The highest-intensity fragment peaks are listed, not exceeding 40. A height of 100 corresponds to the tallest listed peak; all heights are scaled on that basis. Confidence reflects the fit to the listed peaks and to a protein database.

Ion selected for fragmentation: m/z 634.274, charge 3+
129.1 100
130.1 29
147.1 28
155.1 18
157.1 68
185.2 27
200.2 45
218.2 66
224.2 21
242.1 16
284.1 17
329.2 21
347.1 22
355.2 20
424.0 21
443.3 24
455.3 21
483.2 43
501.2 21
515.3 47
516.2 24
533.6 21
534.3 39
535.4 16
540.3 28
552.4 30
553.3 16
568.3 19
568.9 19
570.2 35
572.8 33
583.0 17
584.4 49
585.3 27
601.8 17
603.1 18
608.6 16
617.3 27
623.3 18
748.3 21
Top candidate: SPGEAKS[+79.9663]PGEAKS[+79.9663]PAEAK
Posterior probability: 95%
Runners-up: nothing close
Molecular formula: C73H123N21O34P2
Protein match: Neurofilament heavy polypeptide (Nefh, P19246)
Observed mass: 1899.800 Da
Stretches of unproven order: S1-P2, E4-K6, G9-S13, P14-A15
Peak assignments: 129.1 = y1-H2O, 147.1 = y1, 157.1 = a2, 185.2 = b2, 200.2 = y2-H2O, 218.2 = y2, 242.1 = b3, 329.2 = y3-H2O, 347.1 = y3, 515.3 = y5, 534.3 = y10^2, 552.4 = b6-H2O, 570.2 = b6, 583.0 = y11^2, 584.4 = y6-H3PO4, 617.3 = y12-H3PO4^2

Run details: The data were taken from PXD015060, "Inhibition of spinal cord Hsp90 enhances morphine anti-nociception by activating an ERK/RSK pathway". Sampled organism(s): Mus musculus. Sample conditions: material: spinal cord lysate; extract: SDS-PAGE gel slice, in-gel trypsin digest. Instrument | Orbitrap Fusion Lumos. Fragment tolerance: 0.5 m/z.